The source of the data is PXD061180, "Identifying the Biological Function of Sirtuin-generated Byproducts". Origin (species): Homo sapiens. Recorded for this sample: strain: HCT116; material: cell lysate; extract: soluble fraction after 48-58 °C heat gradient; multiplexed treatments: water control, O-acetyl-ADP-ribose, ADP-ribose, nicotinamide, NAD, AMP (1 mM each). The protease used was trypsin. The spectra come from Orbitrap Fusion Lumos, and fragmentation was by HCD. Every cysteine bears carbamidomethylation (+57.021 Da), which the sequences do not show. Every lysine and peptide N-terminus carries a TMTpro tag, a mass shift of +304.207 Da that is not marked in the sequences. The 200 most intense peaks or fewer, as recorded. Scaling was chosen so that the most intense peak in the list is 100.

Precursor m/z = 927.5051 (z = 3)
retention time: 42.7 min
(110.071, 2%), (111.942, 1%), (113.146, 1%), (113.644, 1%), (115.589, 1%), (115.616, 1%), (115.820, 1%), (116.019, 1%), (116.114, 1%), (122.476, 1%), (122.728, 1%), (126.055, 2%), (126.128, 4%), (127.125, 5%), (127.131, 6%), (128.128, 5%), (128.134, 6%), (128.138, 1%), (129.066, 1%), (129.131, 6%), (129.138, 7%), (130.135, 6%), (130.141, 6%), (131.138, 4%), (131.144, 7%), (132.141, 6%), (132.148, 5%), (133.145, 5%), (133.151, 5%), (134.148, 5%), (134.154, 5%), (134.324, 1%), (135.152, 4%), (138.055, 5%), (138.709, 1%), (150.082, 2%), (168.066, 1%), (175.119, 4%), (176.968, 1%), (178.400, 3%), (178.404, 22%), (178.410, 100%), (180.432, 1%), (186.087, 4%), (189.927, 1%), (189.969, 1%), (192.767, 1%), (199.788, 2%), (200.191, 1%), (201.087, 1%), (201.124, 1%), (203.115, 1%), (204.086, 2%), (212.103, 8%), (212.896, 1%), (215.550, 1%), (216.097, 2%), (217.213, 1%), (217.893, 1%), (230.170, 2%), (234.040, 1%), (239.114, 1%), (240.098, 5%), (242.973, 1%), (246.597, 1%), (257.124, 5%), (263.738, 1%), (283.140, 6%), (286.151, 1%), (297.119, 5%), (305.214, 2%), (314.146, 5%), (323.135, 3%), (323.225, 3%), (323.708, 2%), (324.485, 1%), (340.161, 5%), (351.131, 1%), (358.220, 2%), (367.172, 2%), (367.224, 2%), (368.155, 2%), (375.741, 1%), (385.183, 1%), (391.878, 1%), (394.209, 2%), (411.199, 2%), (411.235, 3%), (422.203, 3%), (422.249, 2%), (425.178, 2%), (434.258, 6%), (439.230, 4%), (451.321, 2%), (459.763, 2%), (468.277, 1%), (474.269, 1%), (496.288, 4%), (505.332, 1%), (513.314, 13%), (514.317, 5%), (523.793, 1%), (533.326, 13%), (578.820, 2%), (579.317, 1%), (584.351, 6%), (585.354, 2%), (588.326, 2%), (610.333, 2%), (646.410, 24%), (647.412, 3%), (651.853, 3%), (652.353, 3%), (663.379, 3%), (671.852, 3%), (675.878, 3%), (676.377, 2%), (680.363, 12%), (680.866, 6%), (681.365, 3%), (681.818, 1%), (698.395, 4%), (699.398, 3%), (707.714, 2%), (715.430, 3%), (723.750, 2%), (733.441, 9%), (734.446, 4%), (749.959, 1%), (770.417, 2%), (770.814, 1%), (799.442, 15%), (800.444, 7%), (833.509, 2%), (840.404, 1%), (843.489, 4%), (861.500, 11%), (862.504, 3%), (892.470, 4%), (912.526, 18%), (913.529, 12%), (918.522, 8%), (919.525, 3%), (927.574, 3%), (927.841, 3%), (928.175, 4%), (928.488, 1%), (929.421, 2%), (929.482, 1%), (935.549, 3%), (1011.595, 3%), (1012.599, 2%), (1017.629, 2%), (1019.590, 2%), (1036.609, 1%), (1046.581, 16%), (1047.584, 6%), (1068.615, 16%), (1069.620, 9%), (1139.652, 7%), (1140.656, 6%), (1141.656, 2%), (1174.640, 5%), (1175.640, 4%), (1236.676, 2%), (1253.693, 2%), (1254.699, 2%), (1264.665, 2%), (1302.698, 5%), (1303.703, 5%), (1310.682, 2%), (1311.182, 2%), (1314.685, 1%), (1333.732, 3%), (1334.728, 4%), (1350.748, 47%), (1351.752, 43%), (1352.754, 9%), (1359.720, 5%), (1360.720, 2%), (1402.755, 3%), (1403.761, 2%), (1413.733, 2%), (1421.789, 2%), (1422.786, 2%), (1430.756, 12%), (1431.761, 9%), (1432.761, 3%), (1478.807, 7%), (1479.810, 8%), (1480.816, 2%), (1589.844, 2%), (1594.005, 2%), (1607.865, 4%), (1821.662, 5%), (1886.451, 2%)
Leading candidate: EVLSQGQQQGAPNAGVITNAPLQR
Match confidence: 99%
PTMs: only the fixed ones; Calculated monoisotopic mass: 2779.4901 Da; Error: +1.2 ppm; Bonds covered: 21 of 23; Source protein: Coiled-coil domain-containing protein R3HCC1L (R3HCC1L, Q7Z5L2); Protein positions: 115-138; Protein's organism: Homo sapiens; Neutral mass: 2779.493 Da; Order taken from the database: P21-Q23
Peaks accounted for: tag reporter 126.13, tag reporter 127.13, tag reporter 127.13, tag reporter 128.13, tag reporter 128.13, tag reporter 128.14, int. GA 129.07, tag reporter 129.13, tag reporter 129.14, tag reporter 130.14, tag reporter 130.14, tag reporter 131.14, tag reporter 131.14, tag reporter 132.14, tag reporter 132.15, tag reporter 133.15, tag reporter 133.15, tag reporter 134.15, tag reporter 134.15, tag reporter 135.15, y1 175.12, int. QG 186.09, int. LS 201.12, int. PN 212.10, int. SQ 216.10, int. QQ 257.12, int. APN 283.14, y2-17 286.15, intact tag 305.21, int. QGQ 314.15, int. GAPN 340.16, int. QQQ 385.18, b1 434.26, int. PNAGV 439.23, y4-17 496.29, a2 505.33, y4 513.31, y4 13C 514.32, b2 533.33, y5 584.35, y5 13C 585.35, b3 646.41, b3 13C 647.41, y13^2 675.88, y13^2 13C 676.38, y6 698.40, y6 13C 699.40, b4-18 715.43, b4 733.44, b4 13C 734.45, y7 799.44, y7 13C 800.44, a5 833.51, b5-18 843.49, b5 861.50, b5 13C 862.50, y8 912.53, y8 13C 913.53, b6 918.52, b6 13C 919.53, y9 1011.60, y9 13C 1012.60, b7 1046.58, b7 13C 1047.58, y10 1068.62, y10 13C 1069.62, y11 1139.65, y11 13C 1140.66, y11 13C2 1141.66, b8 1174.64, b8 13C 1175.64, y12-17 1236.68, y12 1253.69, y12 13C 1254.70, b9 1302.70, b9 13C 1303.70, y13-17 1333.73, y13-17 13C 1334.73, y13 1350.75, y13 13C 1351.75, y13 13C2 1352.75, b10 1359.72, b10 13C 1360.72, a11 1402.76, a11 13C 1403.76, b11-17 1413.73, y14 1421.79, y14 13C 1422.79, b11 1430.76, b11 13C 1431.76, b11 13C2 1432.76, y15 1478.81, y15 13C 1479.81, y15 13C2 1480.82, y16-17 1589.84